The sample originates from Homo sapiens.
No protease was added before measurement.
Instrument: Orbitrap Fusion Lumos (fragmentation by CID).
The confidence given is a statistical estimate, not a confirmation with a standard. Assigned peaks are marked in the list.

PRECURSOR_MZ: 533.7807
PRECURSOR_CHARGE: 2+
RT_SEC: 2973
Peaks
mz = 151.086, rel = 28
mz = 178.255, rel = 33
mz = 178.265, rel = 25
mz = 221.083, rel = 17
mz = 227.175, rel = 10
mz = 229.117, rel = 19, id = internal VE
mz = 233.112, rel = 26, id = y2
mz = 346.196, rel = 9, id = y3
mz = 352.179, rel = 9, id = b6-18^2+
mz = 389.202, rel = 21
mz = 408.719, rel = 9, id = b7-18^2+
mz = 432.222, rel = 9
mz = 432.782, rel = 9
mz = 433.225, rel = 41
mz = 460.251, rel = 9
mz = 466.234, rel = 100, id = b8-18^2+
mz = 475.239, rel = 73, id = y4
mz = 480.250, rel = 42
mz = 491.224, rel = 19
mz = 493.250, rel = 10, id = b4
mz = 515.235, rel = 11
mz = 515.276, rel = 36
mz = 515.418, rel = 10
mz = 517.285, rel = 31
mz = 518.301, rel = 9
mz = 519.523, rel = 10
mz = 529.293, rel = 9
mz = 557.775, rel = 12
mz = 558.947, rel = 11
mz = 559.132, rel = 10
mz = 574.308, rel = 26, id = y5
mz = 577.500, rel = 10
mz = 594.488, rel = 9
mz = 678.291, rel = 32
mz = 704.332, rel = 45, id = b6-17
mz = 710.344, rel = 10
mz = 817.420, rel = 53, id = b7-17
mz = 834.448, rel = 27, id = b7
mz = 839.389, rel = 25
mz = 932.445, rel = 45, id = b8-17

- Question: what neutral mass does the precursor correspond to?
  1065.547 Da = 2 × (m/z − 1.00728).

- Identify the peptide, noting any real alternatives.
  QQVHVELDV, probability 98%

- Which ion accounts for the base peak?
  The peak at m/z 466.234 comes from b8-18^2+, that is, the first 8 residues (QQVHVELD), charge 2+ after loss of water.